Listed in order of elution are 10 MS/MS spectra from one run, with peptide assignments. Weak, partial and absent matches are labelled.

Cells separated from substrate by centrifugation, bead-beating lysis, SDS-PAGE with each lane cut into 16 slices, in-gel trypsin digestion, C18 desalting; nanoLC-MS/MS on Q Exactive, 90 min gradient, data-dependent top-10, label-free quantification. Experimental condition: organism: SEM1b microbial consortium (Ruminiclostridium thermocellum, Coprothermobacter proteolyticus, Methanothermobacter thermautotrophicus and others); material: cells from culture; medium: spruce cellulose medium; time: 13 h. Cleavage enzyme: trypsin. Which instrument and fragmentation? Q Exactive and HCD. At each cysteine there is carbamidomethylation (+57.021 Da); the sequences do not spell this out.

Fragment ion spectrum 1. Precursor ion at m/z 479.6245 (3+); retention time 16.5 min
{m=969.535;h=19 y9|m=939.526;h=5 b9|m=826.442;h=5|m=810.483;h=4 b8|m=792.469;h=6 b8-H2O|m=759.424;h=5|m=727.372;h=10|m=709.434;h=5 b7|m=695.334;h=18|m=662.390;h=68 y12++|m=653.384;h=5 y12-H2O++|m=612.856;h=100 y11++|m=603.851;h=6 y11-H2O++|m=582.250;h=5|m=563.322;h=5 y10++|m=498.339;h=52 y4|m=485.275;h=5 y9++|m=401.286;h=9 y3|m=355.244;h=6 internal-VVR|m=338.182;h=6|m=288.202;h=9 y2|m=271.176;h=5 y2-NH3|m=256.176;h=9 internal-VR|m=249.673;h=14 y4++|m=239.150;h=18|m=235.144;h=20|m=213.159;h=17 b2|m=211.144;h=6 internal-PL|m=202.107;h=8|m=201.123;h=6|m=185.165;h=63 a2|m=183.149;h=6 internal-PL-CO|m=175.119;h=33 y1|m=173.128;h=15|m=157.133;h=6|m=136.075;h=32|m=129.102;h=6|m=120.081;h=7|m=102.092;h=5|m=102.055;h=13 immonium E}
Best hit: IVVRPSGTEPLLR [likely, 75%]; else anything else [long shot, 25%]
Neutral mass: 1435.852 Da

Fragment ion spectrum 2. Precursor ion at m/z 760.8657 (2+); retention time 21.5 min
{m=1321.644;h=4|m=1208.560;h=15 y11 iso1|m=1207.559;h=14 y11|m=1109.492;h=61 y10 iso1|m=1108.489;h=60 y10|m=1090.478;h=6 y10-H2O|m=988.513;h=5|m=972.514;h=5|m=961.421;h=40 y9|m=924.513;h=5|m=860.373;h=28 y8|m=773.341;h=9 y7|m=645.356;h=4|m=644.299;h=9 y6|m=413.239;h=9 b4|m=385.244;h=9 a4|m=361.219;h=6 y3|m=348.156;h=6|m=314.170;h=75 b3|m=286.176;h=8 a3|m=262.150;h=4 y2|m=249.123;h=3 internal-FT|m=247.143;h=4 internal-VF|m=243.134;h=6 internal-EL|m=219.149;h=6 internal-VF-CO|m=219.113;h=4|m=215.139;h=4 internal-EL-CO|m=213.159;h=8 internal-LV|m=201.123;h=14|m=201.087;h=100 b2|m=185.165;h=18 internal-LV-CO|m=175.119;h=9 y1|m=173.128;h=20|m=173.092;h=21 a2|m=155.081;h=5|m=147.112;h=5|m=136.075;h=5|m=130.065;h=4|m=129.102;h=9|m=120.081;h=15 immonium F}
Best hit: AELVFTSEN[Ammonia-loss]GEVSR [likely, 70%]; else anything else [long shot, 30%]
Neutral mass: 1519.717 Da

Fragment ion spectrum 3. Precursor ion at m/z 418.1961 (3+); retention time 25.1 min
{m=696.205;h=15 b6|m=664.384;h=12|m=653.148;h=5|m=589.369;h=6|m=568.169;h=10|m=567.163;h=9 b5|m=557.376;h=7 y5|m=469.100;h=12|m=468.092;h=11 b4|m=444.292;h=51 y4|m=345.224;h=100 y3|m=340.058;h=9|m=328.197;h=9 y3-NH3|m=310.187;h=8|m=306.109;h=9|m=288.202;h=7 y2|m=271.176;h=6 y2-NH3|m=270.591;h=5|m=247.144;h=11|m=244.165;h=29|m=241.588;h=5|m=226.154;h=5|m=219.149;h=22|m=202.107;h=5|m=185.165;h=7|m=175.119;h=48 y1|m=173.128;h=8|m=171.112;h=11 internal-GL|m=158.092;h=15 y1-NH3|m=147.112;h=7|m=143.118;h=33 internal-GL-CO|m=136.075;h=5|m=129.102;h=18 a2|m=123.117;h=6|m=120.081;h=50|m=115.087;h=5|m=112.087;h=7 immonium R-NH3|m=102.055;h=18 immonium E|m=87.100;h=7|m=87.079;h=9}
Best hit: VGEEVEIVGLR and an iron(III) ion in place of three protons (+52.911 Da), position not fixed by the fragments [very likely, 90%]
Protein's organism: Coprothermobacter proteolyticus | Neutral mass: 1251.566 Da

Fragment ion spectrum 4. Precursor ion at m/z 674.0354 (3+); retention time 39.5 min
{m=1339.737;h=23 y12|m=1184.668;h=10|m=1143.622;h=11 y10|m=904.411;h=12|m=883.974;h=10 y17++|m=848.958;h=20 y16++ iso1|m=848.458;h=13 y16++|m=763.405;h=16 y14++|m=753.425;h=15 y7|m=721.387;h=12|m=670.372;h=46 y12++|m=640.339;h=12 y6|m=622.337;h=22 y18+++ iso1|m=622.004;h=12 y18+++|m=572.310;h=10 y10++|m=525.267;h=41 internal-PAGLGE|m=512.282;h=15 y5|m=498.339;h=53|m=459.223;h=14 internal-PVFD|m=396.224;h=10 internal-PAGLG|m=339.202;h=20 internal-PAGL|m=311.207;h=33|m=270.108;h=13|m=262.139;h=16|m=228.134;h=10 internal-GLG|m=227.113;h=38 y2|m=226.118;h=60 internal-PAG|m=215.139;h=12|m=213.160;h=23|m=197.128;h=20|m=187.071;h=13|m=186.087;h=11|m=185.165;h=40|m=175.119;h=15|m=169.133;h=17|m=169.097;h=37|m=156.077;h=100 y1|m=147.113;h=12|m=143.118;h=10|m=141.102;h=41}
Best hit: GVPAGLGEPVFDKLQATLAH [near certain, 99%]
Modifications: none | Formula: C92H146N24O27 | Calculated monoisotopic mass: 2019.0789 Da | Explained intensity: 57% | Backbone bonds with an ion: 11 of 19 | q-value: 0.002 | Protein's organism: Acetivibrio thermocellus | Neutral mass: 2019.084 Da

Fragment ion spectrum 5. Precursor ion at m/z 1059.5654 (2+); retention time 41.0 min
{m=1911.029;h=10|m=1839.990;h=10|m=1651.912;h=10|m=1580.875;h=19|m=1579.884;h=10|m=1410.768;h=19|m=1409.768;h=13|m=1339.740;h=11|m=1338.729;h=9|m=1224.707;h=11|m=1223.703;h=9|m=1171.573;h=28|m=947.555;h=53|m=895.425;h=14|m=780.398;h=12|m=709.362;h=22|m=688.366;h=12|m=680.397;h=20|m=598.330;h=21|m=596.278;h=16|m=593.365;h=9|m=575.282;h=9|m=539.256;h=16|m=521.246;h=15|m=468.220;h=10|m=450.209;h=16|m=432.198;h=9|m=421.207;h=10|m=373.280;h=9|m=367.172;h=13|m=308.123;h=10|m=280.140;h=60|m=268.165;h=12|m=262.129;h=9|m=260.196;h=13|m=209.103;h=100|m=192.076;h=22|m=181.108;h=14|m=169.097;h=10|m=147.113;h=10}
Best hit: no peptide assigned
Neutral mass: 2117.116 Da

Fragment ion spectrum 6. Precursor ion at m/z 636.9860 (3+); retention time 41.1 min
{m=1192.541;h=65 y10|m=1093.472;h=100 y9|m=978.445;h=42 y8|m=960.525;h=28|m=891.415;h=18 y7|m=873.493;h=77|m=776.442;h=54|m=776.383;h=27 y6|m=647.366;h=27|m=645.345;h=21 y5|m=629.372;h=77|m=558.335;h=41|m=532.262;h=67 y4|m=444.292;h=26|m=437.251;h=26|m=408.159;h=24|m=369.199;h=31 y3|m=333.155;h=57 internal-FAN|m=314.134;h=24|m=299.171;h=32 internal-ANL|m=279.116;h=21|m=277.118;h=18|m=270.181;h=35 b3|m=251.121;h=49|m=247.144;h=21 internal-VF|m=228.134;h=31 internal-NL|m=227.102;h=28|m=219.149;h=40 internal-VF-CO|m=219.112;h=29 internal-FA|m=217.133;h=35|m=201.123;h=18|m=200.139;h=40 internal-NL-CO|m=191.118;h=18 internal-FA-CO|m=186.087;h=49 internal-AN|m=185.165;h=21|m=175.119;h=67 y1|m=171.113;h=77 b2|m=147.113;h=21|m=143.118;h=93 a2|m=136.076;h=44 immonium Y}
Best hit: GLVFANLVDSDMIYGHR selected as M+2 [toss-up, 50%]; else GLVFAN[Deamidated]LVDSDMIYGHR selected as M+1 [toss-up, 45%]
Deamidation and a 13C precursor both add about 1 Da.
Protein's organism: Coprothermobacter proteolyticus | Neutral mass: 1907.936 Da (M+2 peak)

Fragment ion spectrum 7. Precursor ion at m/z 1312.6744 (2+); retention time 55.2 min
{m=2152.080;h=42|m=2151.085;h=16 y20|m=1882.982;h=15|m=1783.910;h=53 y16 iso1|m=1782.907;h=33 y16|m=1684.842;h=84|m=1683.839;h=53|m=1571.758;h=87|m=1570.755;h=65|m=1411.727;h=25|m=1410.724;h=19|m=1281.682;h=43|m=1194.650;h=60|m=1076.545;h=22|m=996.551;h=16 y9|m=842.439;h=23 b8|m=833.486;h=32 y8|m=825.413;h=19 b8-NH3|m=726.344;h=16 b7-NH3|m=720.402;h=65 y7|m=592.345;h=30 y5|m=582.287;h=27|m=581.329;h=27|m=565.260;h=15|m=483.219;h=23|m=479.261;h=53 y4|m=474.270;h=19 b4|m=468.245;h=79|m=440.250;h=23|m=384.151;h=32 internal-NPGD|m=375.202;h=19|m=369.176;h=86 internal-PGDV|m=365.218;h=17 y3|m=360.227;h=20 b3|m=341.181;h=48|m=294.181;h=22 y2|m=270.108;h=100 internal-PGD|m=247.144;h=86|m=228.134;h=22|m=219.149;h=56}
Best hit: IFVNPGDVIICESPSYLGAINAFK [toss-up, 40%]; else anything else [toss-up, 60%]
Neutral mass: 2623.334 Da

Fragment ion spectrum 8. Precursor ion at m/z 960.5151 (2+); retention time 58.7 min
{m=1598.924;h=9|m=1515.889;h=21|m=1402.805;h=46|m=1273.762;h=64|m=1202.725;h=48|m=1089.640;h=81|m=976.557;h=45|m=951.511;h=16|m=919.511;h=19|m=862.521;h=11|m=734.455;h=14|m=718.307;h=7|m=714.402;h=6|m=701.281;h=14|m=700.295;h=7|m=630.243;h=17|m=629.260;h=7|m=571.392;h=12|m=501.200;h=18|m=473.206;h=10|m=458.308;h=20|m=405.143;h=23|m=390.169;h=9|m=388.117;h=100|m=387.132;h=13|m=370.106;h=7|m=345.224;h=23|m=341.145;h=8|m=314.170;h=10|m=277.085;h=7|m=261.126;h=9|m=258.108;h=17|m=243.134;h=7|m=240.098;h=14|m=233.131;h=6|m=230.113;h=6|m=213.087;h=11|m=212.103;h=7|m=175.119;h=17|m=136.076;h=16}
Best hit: none found
Neutral mass: 1919.016 Da

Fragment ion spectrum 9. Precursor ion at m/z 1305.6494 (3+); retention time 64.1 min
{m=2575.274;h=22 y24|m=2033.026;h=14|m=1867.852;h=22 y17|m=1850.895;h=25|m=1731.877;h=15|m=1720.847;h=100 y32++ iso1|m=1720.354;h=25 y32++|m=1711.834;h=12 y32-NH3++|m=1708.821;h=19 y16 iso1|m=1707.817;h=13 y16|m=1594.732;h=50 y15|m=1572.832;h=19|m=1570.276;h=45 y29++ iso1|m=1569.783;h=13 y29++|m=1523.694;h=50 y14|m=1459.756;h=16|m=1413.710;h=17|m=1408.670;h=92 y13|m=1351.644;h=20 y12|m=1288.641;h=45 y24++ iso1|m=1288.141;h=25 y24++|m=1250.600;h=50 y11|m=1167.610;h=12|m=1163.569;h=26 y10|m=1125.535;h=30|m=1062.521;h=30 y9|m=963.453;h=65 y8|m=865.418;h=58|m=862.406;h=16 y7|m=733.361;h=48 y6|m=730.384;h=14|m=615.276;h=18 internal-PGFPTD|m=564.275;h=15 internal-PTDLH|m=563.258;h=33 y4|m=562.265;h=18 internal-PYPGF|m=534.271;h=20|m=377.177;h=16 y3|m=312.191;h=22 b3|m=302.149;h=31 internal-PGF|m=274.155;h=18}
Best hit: TLPYPGFPTDLHPPTSVLLCLADGTSTVTEGIWDSR selected as M+1 [near certain, 99%]
Modifications: only the fixed ones | Formula: C176H269N43O56S | Calculated monoisotopic mass: 3912.9244 Da | Explained intensity: 79% | Backbone bonds with an ion: 18 of 35 | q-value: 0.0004 | Protein's organism: Acetivibrio thermocellus | Neutral mass: 3913.926 Da (M+1 peak)

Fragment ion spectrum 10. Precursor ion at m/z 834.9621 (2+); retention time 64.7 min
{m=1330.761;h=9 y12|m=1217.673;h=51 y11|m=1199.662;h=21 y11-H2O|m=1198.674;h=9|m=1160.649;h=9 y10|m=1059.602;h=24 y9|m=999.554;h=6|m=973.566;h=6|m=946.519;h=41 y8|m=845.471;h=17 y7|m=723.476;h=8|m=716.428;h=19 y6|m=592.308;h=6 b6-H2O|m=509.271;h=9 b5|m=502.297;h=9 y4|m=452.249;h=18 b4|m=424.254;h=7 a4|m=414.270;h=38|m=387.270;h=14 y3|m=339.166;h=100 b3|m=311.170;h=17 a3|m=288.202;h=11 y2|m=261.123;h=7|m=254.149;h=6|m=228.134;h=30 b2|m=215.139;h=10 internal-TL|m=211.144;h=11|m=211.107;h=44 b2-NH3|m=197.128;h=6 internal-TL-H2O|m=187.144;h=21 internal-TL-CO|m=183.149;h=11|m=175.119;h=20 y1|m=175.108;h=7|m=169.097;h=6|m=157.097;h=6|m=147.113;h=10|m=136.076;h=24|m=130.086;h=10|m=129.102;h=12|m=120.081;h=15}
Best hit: LNQ[Ammonia-loss]IGTLTETLDVIR [toss-up, 45%]; else LN[Ammonia-loss]QIGTLTETLDVIR [long shot, 30%]; else anything else [long shot, 25%]
Positional isomers that this scan does not fully resolve.
Neutral mass: 1667.910 Da